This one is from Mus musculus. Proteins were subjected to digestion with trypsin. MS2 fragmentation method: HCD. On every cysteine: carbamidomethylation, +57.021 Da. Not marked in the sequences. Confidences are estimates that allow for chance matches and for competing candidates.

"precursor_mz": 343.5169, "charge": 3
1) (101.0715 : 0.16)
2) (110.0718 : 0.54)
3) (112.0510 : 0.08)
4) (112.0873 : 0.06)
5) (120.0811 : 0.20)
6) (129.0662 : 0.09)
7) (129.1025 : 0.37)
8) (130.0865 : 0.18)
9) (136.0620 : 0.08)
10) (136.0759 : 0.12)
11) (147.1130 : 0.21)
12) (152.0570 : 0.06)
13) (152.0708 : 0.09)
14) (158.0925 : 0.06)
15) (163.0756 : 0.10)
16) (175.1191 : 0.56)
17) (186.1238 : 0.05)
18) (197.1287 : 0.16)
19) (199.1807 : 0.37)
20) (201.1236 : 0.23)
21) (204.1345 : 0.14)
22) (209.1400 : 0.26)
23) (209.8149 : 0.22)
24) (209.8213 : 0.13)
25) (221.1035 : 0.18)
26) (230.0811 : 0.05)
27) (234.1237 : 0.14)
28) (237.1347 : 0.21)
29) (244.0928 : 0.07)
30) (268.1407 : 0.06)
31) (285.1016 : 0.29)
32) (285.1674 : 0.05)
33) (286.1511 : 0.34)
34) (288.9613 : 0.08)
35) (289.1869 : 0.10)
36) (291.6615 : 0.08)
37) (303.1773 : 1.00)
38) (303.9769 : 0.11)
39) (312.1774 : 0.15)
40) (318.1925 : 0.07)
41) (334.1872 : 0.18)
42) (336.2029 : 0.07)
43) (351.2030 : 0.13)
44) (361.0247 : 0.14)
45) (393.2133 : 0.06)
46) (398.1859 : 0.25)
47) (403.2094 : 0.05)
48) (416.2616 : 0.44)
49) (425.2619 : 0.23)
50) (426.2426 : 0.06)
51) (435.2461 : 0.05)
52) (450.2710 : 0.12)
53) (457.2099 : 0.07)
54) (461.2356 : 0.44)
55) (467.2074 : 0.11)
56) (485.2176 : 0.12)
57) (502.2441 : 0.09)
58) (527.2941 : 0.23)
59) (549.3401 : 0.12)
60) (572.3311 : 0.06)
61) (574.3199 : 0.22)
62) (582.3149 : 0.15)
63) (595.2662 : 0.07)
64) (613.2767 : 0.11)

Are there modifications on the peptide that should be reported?
Yes, report oxidation on M1.

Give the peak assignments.
175.1191	y1
303.1773	y2
416.2616	y3
285.1016	b2
398.1859	b3
485.2176	b4
613.2767	b5
158.0925	y1-NH3
285.1674	y2-H2O
286.1511	y2-NH3
527.2941	y4-NH3
221.1035	b2-CH4SO
334.1872	b3-CH4SO
467.2074	b4-H2O
595.2662	b5-H2O
101.0715	immonium Q
110.0718	immonium H
112.0873	immonium R-NH3

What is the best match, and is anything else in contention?
M[+15.9949]HLSQIQR - 99%

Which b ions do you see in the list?
b2, b3, b4 and b5.

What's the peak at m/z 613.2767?
Ion: b5. m/z: 613.2767. Corresponds to the first 5 residues (MHLSQ), charge 1+.